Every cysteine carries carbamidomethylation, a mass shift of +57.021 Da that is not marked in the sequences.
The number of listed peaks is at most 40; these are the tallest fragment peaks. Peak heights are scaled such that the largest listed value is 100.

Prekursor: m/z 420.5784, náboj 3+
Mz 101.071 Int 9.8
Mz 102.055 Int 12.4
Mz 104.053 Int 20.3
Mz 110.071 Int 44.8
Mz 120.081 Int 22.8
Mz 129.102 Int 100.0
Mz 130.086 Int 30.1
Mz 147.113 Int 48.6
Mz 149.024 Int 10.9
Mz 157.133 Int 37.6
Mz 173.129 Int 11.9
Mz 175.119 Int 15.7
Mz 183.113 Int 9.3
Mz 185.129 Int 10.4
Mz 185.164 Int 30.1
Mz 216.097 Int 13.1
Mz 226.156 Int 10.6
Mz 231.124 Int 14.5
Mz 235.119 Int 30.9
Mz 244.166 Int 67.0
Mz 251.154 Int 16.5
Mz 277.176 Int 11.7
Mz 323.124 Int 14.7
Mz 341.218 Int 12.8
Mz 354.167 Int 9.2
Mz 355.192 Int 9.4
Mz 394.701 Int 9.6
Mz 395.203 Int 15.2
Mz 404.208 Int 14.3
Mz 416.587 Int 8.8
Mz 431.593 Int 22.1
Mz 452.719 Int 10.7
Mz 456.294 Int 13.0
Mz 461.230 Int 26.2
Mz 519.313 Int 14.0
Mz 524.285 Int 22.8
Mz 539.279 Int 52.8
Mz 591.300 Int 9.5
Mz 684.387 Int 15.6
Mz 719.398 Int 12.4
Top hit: VLSGALKLDSEK
Match probability: 90%
Mods: none | Calculated mass: 1258.7133 Da | Mass error: +0.1 ppm | Explained intensity: 30% | Bond coverage: 4 of 11 | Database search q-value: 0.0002 | Precursor neutral mass: 1258.713 Da | Order not shown by the fragments: V1-L2, S3-L6, L8-E11
Peak annotations:
Mz 101.071 Int 9.8 (unassigned)
Mz 102.055 Int 12.4 (immonium E)
Mz 104.053 Int 20.3 (unassigned)
Mz 110.071 Int 44.8 (unassigned)
Mz 120.081 Int 22.8 (unassigned)
Mz 129.102 Int 100.0 (y1-H2O)
Mz 130.086 Int 30.1 (y1-NH3)
Mz 147.113 Int 48.6 (y1)
Mz 149.024 Int 10.9 (unassigned)
Mz 157.133 Int 37.6 (unassigned)
Mz 173.129 Int 11.9 (unassigned)
Mz 175.119 Int 15.7 (unassigned)
Mz 183.113 Int 9.3 (unassigned)
Mz 185.129 Int 10.4 (unassigned)
Mz 185.164 Int 30.1 (a2)
Mz 216.097 Int 13.1 (unassigned)
Mz 226.156 Int 10.6 (unassigned)
Mz 231.124 Int 14.5 (unassigned)
Mz 235.119 Int 30.9 (unassigned)
Mz 244.166 Int 67.0 (unassigned)
Mz 251.154 Int 16.5 (unassigned)
Mz 277.176 Int 11.7 (unassigned)
Mz 323.124 Int 14.7 (unassigned)
Mz 341.218 Int 12.8 (unassigned)
Mz 354.167 Int 9.2 (unassigned)
Mz 355.192 Int 9.4 (unassigned)
Mz 394.701 Int 9.6 (unassigned)
Mz 395.203 Int 15.2 (unassigned)
Mz 404.208 Int 14.3 (unassigned)
Mz 416.587 Int 8.8 (unassigned)
Mz 431.593 Int 22.1 (unassigned)
Mz 452.719 Int 10.7 (unassigned)
Mz 456.294 Int 13.0 (unassigned)
Mz 461.230 Int 26.2 (unassigned)
Mz 519.313 Int 14.0 (unassigned)
Mz 524.285 Int 22.8 (y10 2+)
Mz 539.279 Int 52.8 (unassigned)
Mz 591.300 Int 9.5 (y5)
Mz 684.387 Int 15.6 (unassigned)
Mz 719.398 Int 12.4 (y6)

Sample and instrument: Proteolysis was carried out with trypsin. The instrument used was Orbitrap Exploris 480.